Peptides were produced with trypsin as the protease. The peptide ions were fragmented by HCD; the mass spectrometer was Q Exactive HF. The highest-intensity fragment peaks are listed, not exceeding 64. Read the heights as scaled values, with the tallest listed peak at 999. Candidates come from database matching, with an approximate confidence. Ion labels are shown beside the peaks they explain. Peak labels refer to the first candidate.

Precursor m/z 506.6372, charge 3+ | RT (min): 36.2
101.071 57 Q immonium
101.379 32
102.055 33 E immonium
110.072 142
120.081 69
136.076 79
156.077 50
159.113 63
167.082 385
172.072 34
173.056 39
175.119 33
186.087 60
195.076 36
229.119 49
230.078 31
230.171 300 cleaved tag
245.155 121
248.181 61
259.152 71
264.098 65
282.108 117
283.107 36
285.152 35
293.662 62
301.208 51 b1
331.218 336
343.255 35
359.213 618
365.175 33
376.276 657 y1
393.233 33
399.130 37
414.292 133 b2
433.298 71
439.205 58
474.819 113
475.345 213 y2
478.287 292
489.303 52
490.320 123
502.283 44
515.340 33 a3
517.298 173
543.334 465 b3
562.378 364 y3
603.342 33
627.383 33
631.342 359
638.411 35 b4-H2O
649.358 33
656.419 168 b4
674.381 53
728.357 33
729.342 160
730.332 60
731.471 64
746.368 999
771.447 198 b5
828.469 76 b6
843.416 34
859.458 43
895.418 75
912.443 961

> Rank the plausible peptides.
- [+229.1629]-ALELDGQSVK[+229.1629] (prob. 0.99)

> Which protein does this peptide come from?
E3 ubiquitin-protein ligase CHIP (Stub1, A6HD62), residues 87 to 96.